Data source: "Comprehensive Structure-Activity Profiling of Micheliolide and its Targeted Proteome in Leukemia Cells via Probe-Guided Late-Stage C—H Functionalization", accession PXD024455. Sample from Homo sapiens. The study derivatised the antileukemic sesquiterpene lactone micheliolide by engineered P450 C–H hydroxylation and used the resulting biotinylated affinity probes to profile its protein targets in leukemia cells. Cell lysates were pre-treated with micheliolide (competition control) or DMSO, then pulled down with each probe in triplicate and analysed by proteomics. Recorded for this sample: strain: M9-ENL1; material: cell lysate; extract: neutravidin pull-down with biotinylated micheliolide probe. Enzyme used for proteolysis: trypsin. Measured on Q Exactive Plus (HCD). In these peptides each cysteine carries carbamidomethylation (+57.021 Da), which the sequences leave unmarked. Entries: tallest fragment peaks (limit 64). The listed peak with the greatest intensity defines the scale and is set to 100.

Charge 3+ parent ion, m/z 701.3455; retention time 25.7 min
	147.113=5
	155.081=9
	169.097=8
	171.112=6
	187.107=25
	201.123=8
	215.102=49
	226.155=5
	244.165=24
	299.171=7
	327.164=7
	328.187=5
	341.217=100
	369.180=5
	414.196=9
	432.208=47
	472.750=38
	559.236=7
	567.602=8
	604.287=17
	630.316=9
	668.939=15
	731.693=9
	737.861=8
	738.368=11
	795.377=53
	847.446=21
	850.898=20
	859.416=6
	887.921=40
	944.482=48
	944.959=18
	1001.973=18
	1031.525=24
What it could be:
1. VDLGQN[Deamidated]GEEKSPPNASHPPK (prob. 0.95)
PTMs: deamidation on N6
Molecular formula: C89H140N26O33
Error: +3.4 ppm
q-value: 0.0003
From protein: CapZ-interacting protein (RCSD1, Q6JBY9)
Residues: 58-77
Species: Homo sapiens
Observed mass: 2101.015 Da
Order not shown by the fragments: G7-K10, P13-H17
Marked peaks: y1+ = 147.113 | y3++ = 171.112 | a2+ = 187.107 | b2+ = 215.102 | y2-H2O+ = 226.155 | y2+ = 244.165 | internal-LGQ = 299.171 | b3+ = 328.187 | y3+ = 341.217 | internal-DLGQ = 414.196 | y9++ = 472.750 | internal-PPNASH = 604.287 | y14++ = 737.861 | y14++ iso1 = 738.368 | y15++ = 795.377 | y8+ = 847.446 | y16-NH3++ = 850.898 | y16++ = 859.416 | y17++ = 887.921 | y9+ = 944.482 | y19++ = 1001.973 | y10+ = 1031.525